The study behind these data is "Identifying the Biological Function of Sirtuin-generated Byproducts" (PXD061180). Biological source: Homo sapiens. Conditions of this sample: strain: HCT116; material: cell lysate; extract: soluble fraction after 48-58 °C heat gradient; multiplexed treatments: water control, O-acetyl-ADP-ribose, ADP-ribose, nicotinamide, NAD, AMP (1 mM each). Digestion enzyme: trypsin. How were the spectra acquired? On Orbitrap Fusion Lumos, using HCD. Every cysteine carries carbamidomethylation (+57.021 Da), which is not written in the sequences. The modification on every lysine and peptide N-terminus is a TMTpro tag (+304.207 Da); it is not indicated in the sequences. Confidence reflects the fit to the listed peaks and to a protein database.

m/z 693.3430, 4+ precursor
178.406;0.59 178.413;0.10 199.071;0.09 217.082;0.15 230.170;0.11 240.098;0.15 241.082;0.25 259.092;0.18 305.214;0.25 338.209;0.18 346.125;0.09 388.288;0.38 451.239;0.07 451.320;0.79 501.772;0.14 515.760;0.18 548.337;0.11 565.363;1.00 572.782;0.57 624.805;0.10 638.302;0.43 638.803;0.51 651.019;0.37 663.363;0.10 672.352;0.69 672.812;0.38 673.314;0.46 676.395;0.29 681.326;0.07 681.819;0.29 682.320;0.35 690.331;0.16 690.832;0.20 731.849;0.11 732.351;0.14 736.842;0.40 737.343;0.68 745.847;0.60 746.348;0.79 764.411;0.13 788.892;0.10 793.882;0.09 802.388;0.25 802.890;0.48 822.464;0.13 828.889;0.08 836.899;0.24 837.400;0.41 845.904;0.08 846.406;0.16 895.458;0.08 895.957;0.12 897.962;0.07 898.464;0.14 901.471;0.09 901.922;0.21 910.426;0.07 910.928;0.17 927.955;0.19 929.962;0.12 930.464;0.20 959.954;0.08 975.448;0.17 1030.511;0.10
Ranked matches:
- ETQTHENMSQLSEEEQNK (prob. 0.99)
Molecular formula: C101[13C]14H186N28[15N]4O44S
Monoisotopic mass: 2769.3372 Da
Precursor error: +2.0 ppm
Intensity explained: 69%
Cleavages seen: 14 of 17
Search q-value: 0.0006
From protein: Kanadaptin (SLC4A1AP, Q9BWU0)
Location: 647-664
Neutral mass: 2769.343 Da
Peak annotations: 565.363 y2, 451.320 y1, 746.348 b10²⁺ M+1, 737.343 b10-H2O²⁺ M+1, 745.847 b10²⁺, 572.782 b7²⁺, 638.803 b8²⁺ M+1, 802.890 b11²⁺ M+1, 673.314 b9-H2O²⁺ M+1, 638.302 b8²⁺, 837.400 b12-H2O²⁺ M+1, 736.842 b10-H2O²⁺, 672.812 b9-H2O²⁺, 682.320 b9²⁺ M+1, 681.819 b9²⁺, 676.395 y3-NH3, 802.388 b11²⁺, 305.214 intact tag, 241.082 internal EE-H2O, 836.899 b12-H2O²⁺, 901.922 b13-NH3²⁺, 259.092 internal EE, 515.760 b6²⁺, 217.082 internal SE, 764.411 b4, 822.464 y4, 548.337 y2-NH3, 663.363 b3, 1030.511 b6, 199.071 internal SE-H2O, 346.125 internal SEE, 901.471 b5, 793.882 b11-NH3²⁺, 845.904 b12²⁺, 451.239 b5²⁺, 910.426 b13²⁺